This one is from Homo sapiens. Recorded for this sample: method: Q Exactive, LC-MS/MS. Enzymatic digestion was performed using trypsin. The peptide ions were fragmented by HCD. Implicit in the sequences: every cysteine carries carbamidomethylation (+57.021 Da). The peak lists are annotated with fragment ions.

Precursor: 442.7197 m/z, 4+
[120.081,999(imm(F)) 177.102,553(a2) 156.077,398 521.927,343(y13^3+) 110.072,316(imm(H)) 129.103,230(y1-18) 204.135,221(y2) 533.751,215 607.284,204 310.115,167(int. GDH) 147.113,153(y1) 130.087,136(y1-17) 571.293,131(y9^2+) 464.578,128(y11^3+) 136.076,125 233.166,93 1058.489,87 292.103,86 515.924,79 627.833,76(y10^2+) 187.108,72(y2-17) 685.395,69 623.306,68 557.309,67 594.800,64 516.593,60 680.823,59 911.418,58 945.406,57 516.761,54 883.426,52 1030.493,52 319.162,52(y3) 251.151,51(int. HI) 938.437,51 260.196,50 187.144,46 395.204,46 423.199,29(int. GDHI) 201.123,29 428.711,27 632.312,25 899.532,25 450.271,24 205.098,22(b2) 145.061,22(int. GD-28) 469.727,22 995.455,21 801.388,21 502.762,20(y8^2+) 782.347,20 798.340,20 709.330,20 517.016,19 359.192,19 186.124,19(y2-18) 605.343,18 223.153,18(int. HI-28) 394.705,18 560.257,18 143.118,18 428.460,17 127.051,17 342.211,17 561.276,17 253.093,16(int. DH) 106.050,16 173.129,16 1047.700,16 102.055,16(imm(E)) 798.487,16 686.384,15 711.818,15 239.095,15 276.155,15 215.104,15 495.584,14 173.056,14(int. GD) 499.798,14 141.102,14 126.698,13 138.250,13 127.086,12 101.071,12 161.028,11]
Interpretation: GFGDHIHWRTLEDGK [very strong]
Mods: none
Theoretical neutral mass: 1766.8489 Da
Mass error: +0.5 ppm
Matched intensity: 58%
Protein match: Thioredoxin domain-containing protein 12 (TXNDC12, O95881)
Location: 33-47
Species: Homo sapiens
Residues the ladder does not order: G1-F2, G3-D4, W8-E12